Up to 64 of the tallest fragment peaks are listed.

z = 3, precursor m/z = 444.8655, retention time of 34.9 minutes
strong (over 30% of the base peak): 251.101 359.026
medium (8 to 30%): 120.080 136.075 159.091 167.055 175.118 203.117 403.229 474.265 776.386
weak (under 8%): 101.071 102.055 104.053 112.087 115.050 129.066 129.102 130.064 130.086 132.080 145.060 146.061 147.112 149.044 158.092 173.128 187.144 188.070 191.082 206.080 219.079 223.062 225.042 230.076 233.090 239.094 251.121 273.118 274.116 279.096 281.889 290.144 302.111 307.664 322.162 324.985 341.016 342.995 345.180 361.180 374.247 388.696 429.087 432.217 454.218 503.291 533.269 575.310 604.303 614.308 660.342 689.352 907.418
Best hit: DYFMSGEEAKR
How sure: high
Could also be: n/a
Modifications: none
Elemental formula: C57H85N15O20S
Calculated monoisotopic mass: 1331.5816 Da
Error: -5.2 ppm
Cleavages seen: 7 of 10
Protein: ATP-dependent Clp protease proteolytic subunit (clpP, A0A0K2G6Z7)
Protein positions: 171-181
Precursor neutral mass: 1331.575 Da
Order not fixed by the main ion series: D1-Y2, G6-E7, A9-K10
Peak labels: 251.10 -> a2+; 175.12 -> y1+; 776.39 -> y7+; 120.08 -> imm F; 136.08 -> imm Y; 388.70 -> y7++; 689.35 -> y6+; 104.05 -> imm M; 503.29 -> y4+; 454.22 -> y8++; 374.25 -> y3+; 907.42 -> y8+; 102.06 -> imm E; 279.10 -> b2+; 158.09 -> y1-NH3+; 345.18 -> y6++; 307.66 -> y5-H2O++; 112.09 -> imm R-NH3
Probable second peptide in the scan: GGDWALDR, charge 2, m/z 445.21; its peaks: 115.05 -> b2+; 230.08 -> b3+; 290.14 -> y2+; 403.23 -> y3+; 474.27 -> y4+; 660.34 -> y5+

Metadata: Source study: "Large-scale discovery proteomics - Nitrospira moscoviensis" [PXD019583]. The material is from Nitrospira moscoviensis. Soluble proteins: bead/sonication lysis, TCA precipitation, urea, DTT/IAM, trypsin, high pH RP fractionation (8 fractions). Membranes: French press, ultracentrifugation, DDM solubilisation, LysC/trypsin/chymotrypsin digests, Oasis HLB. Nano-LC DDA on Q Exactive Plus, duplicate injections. The sample: run type: fraction series; strain: M-1; genome: NZ_CP011801.1; material: cells; medium: NOB mineral salts medium with nitrite; setting: membrane bioreactor, steady state; extract: soluble protein fraction, high pH reversed-phase fractionated; fraction: high pH fraction 2. Protease used: trypsin.